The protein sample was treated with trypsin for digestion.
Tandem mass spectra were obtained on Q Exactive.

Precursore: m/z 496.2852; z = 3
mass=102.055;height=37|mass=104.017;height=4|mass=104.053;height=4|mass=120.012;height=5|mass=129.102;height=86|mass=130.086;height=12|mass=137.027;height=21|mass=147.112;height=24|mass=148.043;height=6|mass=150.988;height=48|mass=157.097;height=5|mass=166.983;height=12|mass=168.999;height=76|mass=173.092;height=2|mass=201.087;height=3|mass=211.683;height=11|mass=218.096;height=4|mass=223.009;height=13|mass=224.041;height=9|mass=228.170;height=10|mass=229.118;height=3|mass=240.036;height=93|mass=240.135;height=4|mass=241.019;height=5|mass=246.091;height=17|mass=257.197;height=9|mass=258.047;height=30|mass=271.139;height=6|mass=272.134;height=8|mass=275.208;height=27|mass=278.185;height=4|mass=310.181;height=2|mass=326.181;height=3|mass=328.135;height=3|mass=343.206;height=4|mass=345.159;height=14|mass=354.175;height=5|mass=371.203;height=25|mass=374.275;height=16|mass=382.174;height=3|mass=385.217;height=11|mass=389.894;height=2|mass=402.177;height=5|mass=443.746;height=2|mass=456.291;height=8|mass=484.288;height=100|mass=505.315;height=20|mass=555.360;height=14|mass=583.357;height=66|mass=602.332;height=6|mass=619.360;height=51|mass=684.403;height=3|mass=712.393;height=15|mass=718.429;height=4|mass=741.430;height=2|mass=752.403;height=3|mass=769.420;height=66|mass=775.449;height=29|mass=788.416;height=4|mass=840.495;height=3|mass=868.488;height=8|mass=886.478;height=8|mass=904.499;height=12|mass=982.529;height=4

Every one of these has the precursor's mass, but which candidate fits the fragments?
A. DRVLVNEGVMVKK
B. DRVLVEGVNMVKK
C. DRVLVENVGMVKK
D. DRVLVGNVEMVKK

B (DRVLVEGVNMVKK). Compare the matched b and y ions: 10 for A, 18 for B, 12 for C and 10 for D.

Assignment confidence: very high, 99%
Peak identities: Imm-E at 102.055 | Imm-M at 104.053 | y1-H2O at 129.102 | y1-NH3 at 130.086 | y1 at 147.112 | internal GV at 157.097 | internal NM-CO at 218.096 | internal VK at 228.170 | internal VE at 229.118 | internal NM at 246.091 | y2-H2O at 257.197 | internal GVN at 271.139 | b2 at 272.134 | y2 at 275.208 | y5 2+ at 310.181 | a3 at 343.206 | internal VNM at 345.159 | b3-NH3 at 354.175 | b3 at 371.203 | y3 at 374.275 | b7 2+ at 385.217 | internal GVNM at 402.177 | y8-H2O 2+ at 443.746 | a4 at 456.291 | b4 at 484.288 | y4 at 505.315 | a5 at 555.360 | b5 at 583.357 | y5-NH3 at 602.332 | y5 at 619.360 | a6 at 684.403 | b6 at 712.393 | y6 at 718.429 | a7 at 741.430 | b7 at 769.420 | y7 at 775.449 | a8 at 840.495 | b8 at 868.488 | y8-H2O at 886.478 | y8 at 904.499 | b9 at 982.529